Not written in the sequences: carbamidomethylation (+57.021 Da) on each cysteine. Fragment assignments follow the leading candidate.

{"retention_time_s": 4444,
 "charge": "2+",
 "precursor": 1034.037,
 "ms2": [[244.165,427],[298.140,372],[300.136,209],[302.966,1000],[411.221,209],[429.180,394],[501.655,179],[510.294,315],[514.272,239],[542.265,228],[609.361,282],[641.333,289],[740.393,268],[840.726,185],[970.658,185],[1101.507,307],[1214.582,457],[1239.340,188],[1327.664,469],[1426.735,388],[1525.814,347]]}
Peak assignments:
m/z 244.165: y2
m/z 298.140: internal-PAE
m/z 300.136: b3
m/z 411.221: internal-PAEI
m/z 429.180: b4
m/z 510.294: internal-PAEIV
m/z 514.272: a5
m/z 542.265: b5
m/z 609.361: internal-PAEIVV
m/z 641.333: b6
m/z 740.393: b7
m/z 1101.507: y10
m/z 1214.582: y11
m/z 1327.664: y12
m/z 1426.735: y13
m/z 1525.814: y14
Peptide candidates:
1) MPAEIVVLLDSEDNPSLPK [90%]
PTMs: none | Formula: C91H151N21O31S | Theoretical neutral mass: 2066.0606 Da | Intensity explained: 75% | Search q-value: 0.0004 | Neutral mass: 2066.059 Da | Order not shown by the fragments: M1-A3, D10-L17, P18-K19

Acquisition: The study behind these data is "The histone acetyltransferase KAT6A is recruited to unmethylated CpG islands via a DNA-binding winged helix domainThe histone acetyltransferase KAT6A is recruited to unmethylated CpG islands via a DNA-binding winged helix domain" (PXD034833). The biological material was derived from Homo sapiens. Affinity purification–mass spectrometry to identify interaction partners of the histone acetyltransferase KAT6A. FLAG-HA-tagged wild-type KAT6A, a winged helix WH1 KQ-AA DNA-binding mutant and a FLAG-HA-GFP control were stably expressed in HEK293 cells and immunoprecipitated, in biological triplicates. Sample details: strain: HEK293; material: cells; extract: FLAG immunoprecipitation. Proteolysis was carried out with trypsin. Fragmentation was carried out by HCD, with Q Exactive HF as the instrument.